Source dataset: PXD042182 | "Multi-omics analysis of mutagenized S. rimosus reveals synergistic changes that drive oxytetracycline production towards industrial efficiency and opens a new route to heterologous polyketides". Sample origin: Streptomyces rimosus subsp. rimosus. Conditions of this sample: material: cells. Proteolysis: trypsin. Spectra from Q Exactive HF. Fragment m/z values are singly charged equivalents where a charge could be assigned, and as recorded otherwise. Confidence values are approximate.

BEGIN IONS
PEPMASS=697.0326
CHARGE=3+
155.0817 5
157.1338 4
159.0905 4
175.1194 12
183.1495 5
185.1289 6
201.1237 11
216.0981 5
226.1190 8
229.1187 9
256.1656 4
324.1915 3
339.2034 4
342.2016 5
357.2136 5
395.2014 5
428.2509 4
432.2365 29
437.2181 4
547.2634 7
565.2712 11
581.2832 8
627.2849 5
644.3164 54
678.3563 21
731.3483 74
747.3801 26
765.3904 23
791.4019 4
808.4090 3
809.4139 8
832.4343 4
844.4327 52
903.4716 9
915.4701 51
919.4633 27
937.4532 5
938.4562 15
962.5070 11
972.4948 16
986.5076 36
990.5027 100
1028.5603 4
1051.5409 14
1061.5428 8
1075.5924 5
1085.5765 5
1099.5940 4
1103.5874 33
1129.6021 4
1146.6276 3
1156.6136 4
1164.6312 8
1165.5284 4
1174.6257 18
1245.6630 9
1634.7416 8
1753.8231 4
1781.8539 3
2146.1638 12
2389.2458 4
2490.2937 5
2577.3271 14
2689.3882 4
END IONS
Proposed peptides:
1) LDAHGALSPGALAALSPDAWR: 99%
Monoisotopic mass: 2088.0752 Da; Precursor error: +0.4 ppm; Share of listed intensity explained: 79%; Bond coverage: 15 of 20; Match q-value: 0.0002; Order taken from the database: L1-D2, A3-H4, G5-A6, P9-G10, A19-W20
Explained peaks: 990.50 [b11], 731.35 [y6], 644.32 [y5], 844.43 [y7], 915.47 [y8], 986.51 [y9], 1103.59 [b12], 432.24 [y3], 919.46 [b10], 747.38 [b8-18], 765.39 [b8], 678.36 [b7], 1174.63 [b13], 972.49 [b11-18], 175.12 [y1], 565.27 [b6], 201.12 [a2], 962.51 [a11], 1245.66 [b14], 229.12 [b2], 226.12 [int PGA], 547.26 [y4], 185.13 [int AL], 1085.58 [b12-18], 627.28 [y5-17], 155.08 [int PG], 1075.59 [a12], 1156.61 [b13-18], 157.13 [int AL-28], 159.09 [immonium W], 437.22 [b4], 256.17 [int ALA], 1099.59 [y10], 339.20 [int PGAL], 1146.63 [a13]